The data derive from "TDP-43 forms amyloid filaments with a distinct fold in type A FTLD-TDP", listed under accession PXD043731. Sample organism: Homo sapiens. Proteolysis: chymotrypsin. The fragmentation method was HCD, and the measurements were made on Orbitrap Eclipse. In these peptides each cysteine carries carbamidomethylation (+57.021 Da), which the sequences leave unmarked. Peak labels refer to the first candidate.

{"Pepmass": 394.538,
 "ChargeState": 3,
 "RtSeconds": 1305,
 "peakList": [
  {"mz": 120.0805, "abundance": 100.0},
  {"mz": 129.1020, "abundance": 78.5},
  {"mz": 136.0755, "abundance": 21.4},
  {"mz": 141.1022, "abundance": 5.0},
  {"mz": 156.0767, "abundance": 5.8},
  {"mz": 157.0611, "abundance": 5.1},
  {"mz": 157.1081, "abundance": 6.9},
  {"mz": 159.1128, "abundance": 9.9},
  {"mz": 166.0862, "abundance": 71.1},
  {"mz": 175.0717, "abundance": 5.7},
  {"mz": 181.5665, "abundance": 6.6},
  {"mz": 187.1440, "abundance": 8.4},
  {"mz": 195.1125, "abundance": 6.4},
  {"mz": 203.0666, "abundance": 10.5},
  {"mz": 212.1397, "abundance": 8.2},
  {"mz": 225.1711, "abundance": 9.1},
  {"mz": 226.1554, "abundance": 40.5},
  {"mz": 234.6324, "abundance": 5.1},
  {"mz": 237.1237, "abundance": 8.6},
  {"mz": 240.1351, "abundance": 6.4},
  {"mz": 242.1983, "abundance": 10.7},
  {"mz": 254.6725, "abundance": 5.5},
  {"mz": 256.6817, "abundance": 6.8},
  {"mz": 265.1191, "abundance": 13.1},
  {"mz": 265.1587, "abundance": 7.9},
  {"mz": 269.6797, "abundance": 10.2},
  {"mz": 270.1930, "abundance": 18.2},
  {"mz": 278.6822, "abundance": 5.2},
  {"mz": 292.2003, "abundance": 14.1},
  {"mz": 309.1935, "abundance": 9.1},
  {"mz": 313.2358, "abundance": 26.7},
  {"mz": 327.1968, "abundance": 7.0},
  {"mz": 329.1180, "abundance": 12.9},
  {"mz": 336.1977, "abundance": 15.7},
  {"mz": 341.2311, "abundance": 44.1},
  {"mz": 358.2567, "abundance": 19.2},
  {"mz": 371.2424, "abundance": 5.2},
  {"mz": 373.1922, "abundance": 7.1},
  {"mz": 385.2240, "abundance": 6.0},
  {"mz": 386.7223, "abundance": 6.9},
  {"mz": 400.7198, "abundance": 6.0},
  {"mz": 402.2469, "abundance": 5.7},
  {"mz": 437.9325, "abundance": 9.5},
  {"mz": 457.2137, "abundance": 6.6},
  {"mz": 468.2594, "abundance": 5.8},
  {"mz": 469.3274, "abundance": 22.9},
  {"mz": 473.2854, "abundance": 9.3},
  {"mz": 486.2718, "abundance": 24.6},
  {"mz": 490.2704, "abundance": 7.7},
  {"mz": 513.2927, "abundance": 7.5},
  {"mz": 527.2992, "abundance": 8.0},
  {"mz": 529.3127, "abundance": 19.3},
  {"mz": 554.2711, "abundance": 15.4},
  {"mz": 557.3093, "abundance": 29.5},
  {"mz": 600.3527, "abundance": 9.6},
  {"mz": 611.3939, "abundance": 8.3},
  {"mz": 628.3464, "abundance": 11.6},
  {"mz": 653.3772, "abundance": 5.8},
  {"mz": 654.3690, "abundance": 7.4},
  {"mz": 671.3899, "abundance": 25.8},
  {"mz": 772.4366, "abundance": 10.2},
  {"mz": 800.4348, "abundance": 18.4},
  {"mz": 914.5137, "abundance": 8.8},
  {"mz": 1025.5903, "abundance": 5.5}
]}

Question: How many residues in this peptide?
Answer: Length: 10 residues.

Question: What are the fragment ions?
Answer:
Y immonium 136.0755
a2 187.1440
b4-18^2+ 234.6324
y2-64 265.1191
y2 329.1180
b3 371.2424
y3 457.2137
b4-18 468.2594
b4 486.2718
y4-64 490.2704
a5 529.3127
y4 554.2711
b5 557.3093
a6 600.3527
b6 628.3464

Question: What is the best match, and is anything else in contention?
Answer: TLRDAAPKM(ox)Y
Match confidence: very high, 99%
Alternatives: none found